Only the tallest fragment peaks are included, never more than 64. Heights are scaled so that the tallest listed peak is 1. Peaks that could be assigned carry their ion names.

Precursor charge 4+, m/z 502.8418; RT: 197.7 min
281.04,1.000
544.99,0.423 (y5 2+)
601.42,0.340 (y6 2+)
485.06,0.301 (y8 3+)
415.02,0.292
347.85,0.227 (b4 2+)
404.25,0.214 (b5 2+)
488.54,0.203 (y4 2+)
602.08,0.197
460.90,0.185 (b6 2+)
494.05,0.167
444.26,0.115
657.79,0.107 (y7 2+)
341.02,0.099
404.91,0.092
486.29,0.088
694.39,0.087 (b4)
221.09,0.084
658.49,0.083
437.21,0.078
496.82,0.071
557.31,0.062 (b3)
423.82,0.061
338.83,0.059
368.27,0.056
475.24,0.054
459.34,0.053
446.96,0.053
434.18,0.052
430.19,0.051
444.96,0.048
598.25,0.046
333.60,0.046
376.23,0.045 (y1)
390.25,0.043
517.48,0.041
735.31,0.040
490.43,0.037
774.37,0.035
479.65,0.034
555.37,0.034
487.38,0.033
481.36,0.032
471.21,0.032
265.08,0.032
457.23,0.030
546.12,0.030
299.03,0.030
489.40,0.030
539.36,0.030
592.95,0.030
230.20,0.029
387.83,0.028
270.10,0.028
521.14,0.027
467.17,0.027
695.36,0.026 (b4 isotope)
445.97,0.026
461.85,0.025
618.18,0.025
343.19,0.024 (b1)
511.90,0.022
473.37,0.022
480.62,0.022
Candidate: [+229.1629]-LLTHLLLEK[+229.1629]LK[+229.1629]
Conf.: 0.99
PTMs: a TMT 6/10/11-plex tag on the N-terminus, a TMT 6/10/11-plex tag on K9 and a TMT 6/10/11-plex tag on K11
Molecular formula: C87[13C]12H173N18[15N]3O21
Mass error: -2.4 ppm
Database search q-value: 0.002
Termini: one end was not made by the enzyme

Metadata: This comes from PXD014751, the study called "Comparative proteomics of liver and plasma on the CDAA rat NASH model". The sample was prepared from Rattus norvegicus. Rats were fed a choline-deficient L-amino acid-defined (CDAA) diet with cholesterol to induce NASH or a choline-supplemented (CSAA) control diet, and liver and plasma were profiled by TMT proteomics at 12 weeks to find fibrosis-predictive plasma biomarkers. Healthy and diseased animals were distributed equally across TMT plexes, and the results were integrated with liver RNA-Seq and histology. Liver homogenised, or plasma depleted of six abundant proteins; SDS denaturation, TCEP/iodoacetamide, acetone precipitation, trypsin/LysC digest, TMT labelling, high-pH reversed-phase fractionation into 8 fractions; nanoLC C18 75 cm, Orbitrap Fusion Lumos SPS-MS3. Experimental condition: strain: Han Wistar (RjHan:WI); time: 12 weeks on diet; diet: CDAA and CSAA animals mixed in one TMT plex. Enzymatic digestion was performed using trypsin. Spectra were recorded on Orbitrap Fusion Lumos using CID fragmentation. Expect fragment mass errors of up to 0.5 m/z.